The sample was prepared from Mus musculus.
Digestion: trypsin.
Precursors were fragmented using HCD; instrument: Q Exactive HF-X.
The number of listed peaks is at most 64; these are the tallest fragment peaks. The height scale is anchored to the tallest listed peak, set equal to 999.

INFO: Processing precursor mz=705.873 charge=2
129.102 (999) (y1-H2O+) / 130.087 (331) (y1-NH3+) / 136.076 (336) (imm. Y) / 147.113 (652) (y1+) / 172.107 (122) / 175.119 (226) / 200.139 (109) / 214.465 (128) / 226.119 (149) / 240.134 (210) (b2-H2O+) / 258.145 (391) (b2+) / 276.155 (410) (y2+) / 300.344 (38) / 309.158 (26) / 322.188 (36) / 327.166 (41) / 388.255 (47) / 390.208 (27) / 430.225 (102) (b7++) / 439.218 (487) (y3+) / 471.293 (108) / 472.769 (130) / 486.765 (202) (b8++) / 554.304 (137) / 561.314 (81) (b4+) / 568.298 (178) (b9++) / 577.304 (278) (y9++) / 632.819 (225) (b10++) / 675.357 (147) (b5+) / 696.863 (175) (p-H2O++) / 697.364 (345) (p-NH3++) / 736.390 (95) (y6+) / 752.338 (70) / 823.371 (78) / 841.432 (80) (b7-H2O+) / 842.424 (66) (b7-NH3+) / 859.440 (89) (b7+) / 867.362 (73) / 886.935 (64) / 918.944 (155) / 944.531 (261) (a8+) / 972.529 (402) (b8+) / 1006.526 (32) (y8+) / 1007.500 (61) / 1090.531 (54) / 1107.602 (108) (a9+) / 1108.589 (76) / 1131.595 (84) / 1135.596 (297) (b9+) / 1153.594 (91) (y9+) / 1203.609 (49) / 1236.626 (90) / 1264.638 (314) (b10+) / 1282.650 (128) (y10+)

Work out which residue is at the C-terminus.
Lysine, i.e. K.

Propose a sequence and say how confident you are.
KEFRNPSIYEK (prob. 0.99)

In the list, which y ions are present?
y1, y2, y3, y6, y8, y9 and y10.

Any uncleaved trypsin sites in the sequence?
No cut occurred after K1 and R4, so the count is 2.

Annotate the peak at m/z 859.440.
The peak at m/z 859.440 is assigned to b7+, which represents the first 7 residues (KEFRNPS), charge 1+.

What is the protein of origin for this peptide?
SAP30-binding protein (Sap30bp, Q02614), residues 157 to 167.